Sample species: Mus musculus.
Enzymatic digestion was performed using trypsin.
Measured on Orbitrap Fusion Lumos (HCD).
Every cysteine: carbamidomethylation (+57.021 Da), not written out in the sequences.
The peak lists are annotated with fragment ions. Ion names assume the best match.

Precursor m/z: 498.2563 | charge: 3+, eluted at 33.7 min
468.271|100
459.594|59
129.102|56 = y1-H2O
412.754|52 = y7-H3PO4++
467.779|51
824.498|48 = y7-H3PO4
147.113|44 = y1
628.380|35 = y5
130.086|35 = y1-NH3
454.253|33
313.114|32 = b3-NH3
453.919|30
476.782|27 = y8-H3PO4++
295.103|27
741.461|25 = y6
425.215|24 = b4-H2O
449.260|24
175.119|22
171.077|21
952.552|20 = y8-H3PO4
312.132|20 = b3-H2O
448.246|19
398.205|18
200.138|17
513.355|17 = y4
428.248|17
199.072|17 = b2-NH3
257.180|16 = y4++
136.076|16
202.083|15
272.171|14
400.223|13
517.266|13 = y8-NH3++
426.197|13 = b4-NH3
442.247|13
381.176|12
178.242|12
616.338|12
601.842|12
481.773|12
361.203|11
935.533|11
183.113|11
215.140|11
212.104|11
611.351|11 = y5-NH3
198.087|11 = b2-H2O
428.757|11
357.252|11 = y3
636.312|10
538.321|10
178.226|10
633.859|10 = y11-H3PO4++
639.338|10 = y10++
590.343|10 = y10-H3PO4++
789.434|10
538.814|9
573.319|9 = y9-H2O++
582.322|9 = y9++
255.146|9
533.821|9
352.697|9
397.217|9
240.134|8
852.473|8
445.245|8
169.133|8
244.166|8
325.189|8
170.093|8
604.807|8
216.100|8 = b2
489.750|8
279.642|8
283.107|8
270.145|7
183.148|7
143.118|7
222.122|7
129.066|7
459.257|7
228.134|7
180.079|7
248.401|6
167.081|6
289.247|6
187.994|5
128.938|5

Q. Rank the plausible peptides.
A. QSNIQT[Phospho]LDRPIK 99%

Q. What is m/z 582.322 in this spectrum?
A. The peak at m/z 582.322 is assigned to y9++, which represents the last 9 residues (IQTLDRPIK), charge 2+.

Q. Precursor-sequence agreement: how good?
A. The mass error is +1.6 ppm, as the calculated m/z is 498.2555.